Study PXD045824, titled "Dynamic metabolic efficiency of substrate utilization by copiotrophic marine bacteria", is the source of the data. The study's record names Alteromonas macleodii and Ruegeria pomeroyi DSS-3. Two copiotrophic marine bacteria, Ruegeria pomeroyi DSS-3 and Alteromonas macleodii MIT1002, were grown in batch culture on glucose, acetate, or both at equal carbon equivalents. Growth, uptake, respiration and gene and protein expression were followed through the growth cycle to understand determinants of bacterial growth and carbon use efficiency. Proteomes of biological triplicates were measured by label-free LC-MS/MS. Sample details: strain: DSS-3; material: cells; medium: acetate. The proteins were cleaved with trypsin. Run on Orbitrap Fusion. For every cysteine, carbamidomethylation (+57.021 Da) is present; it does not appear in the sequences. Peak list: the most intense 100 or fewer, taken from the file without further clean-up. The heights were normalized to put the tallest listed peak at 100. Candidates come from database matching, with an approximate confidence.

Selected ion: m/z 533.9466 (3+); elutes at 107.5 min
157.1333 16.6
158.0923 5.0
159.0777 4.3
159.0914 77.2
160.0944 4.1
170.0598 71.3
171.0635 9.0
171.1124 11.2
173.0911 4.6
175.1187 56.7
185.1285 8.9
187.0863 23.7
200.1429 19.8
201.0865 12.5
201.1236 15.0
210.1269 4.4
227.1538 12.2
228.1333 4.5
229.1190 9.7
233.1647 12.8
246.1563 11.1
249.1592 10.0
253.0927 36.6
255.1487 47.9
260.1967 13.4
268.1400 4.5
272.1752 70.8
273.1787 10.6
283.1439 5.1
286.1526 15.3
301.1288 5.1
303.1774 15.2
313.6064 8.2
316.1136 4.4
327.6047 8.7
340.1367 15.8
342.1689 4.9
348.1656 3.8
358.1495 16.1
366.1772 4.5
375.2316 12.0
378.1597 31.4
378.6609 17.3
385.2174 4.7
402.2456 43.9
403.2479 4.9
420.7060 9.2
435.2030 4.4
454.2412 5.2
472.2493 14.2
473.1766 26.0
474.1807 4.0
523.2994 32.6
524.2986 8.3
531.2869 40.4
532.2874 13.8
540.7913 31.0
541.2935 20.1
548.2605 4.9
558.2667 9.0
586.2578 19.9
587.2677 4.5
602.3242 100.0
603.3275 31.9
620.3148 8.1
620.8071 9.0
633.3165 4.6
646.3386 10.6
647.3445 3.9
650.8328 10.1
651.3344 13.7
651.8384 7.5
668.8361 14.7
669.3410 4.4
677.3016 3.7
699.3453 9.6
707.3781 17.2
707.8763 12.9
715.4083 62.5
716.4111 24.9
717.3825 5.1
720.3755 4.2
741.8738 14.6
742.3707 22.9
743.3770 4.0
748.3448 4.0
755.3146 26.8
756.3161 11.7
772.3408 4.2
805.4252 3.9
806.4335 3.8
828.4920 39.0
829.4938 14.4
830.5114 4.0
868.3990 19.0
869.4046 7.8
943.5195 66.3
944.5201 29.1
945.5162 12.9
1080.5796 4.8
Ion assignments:
* 175.1187 = y1 +R
* 303.1774 = y2 +Q
* 402.2456 = y3 +V
* 531.2869 = y4 +E
* 602.3242 = y5 +A
* 715.4083 = y6 +L
* 828.4920 = y7 +L
* 943.5195 = y8 +D
* 1080.5796 = y9 +H
* 540.7913 = y9(2+)
* 650.8328 = y11(2+) +GY
* 707.3781 = y12(2+) +I
* 772.3408 = b6
* 158.0923 = y1-NH3
* 286.1526 = y2-NH3
* 385.2174 = y3-NH3
* 272.1752 = a2
* 157.1333 = internal-LA-CO
* 171.1124 = internal-IG
* 173.0911 = internal-AE-CO
* 185.1285 = internal-LA
* 201.0865 = internal-AE
* 201.1236 = internal-DL-CO
* 228.1333 = internal-VQ
* 229.1190 = internal-DL
* 253.0927 = internal-HD
* 301.1288 = internal-YH
* 358.1495 = internal-GYH
* 366.1772 = internal-HDL
* 473.1766 = internal-GYHD
* 159.0914 = imm(W)
* 160.0944 = imm(W) iso1
* 273.1787 = a2 iso1
* 403.2479 = y3 iso1
* 474.1807 = internal-GYHD iso1
* 532.2874 = y4 iso1
* 541.2935 = y9(2+) iso1
* 603.3275 = y5 iso1
* 651.3344 = y11(2+) iso1
* 651.8384 = y11(2+) iso2
* 707.8763 = y12(2+) iso1
* 716.4111 = y6 iso1
* 829.4938 = y7 iso1
* 944.5201 = y8 iso1
* 945.5162 = y8 iso2
Assignment: WIGYHDLLAEVQR, very strong
PTMs: none
Chemical formula: C74H110N20O20
Explained intensity: 61%
Backbone bonds with an ion: 11 of 12
Protein match: Isopentenyl-diphosphate Delta-isomerase (idi, Q5LWT6)
Protein positions: 137-149
Taxon: Ruegeria pomeroyi
Measured neutral mass: 1598.818 Da